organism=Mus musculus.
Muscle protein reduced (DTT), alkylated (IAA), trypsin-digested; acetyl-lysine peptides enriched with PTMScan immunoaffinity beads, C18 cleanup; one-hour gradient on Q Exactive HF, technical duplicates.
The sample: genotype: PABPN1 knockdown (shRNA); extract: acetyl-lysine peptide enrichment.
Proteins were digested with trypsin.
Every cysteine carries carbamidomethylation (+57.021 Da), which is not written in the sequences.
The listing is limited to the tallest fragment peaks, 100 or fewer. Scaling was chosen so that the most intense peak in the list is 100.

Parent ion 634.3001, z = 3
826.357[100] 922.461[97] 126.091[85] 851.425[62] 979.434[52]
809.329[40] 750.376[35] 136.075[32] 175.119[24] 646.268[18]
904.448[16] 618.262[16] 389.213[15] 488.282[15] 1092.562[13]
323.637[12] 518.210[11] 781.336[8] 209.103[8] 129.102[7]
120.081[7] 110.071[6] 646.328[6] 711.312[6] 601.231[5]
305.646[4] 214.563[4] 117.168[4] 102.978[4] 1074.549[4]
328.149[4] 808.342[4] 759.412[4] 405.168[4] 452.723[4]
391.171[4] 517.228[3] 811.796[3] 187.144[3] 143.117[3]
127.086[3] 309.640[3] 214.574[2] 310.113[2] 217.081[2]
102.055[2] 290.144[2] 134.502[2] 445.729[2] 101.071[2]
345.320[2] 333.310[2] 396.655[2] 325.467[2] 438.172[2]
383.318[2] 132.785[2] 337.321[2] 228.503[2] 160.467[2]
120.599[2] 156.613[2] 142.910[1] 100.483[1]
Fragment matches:
- 175.119: y1 +R
- 290.144: y2 +D
- 389.213: y3 +V
- 488.282: y4 +V
- 750.376: y6 +DF
- 851.425: y7 +T
- 922.461: y8 +A
- 1092.562: y9 +K[+42.0106]
- 209.103: b2 +HA
- 518.210: b5 +HGD
- 646.268: b6 +Q
- 323.637: b6(2+)
- 809.329: b7 +Y
- 405.168: b7(2+)
- 979.434: b8 +K[+42.0106]
- 904.448: y8-H2O
- 1074.549: y9-H2O
- 328.149: b3-H2O
- 396.655: b7-NH3(2+)
- 517.228: b9-NH3(2+)
- 781.336: a7
- 217.081: internal TD
- 310.113: internal HGD
- 438.172: internal HGDQ
- 101.071: imm Q
- 110.071: imm H
- 120.081: imm F
- 126.091: imm K(ac)-NH3
- 136.075: imm Y
- 143.117: imm K(ac)
Top hit: HAHGDQYK[+42.0106]ATDFVVDR (99%)
Formula: C83H121N25O27; Share of listed intensity explained: 73%; Backbone bonds with an ion: 11 of 15; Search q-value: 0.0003; Protein match: Isocitrate dehydrogenase [NADP], mitochondrial (Idh2, P54071); Species: Mus musculus; Precursor neutral mass: 1899.878 Da; Residues whose order the peaks leave open: H1-A2, H3-D5, D11-F12